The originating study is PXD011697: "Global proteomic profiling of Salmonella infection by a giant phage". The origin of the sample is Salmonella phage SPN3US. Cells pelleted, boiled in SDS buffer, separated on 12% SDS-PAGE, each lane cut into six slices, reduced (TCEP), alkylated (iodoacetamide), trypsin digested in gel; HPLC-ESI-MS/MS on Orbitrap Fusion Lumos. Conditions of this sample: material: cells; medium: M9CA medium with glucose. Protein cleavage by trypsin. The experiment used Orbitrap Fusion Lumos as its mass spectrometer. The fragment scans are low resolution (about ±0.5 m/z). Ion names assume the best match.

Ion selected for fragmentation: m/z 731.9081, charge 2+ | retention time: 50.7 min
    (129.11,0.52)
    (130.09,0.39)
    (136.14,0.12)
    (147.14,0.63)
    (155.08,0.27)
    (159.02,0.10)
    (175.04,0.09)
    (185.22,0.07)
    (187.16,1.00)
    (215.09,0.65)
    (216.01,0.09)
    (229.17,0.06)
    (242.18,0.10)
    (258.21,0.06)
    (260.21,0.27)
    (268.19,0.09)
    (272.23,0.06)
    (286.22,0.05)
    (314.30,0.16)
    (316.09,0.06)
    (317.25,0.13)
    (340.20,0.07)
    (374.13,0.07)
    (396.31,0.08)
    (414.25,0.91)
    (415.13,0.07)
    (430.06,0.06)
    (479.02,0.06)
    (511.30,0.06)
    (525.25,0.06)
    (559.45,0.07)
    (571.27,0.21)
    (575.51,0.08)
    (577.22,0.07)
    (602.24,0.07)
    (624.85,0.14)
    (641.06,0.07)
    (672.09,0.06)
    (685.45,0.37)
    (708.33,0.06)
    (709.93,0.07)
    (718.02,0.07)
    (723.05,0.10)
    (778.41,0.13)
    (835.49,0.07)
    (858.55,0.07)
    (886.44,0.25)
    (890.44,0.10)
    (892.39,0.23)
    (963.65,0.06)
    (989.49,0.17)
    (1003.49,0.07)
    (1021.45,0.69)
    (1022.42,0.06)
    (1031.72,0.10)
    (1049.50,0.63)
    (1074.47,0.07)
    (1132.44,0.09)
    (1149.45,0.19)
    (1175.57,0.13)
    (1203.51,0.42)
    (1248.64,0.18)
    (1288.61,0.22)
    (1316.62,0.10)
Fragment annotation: {"y1": 147.14, "y2": 260.21, "y3": 317.25, "y4": 414.25, "y5": 577.22, "y7": 892.39, "y9": 1149.45, "y9++": 575.51, "y10": 1248.64, "y10++": 624.85, "b2": 215.09, "b3": 314.30, "b5": 571.27, "b7": 886.44, "b8": 1049.50, "b10": 1203.51, "b10++": 602.24, "b11": 1316.62, "y1-H2O": 129.11, "y2-H2O": 242.18, "y4-H2O": 396.31, "y6-NH3": 778.41, "a2": 187.16, "a3": 286.22, "a10": 1175.57, "prec-H2O++": 723.05, "imm Y": 136.14}
Peptide call: TLVTRPW[Dioxidation]YPGLK - fairly confident
Modifications: dioxidation on W7 | Elemental formula: C69H107N17O18 | Calculated mass: 1461.7980 Da | Error: +2.5 ppm | Explained intensity: 64% | Bonds covered: 8 of 11 | Order not fixed by the main ion series: T1-L2, T4-R5, P6-W7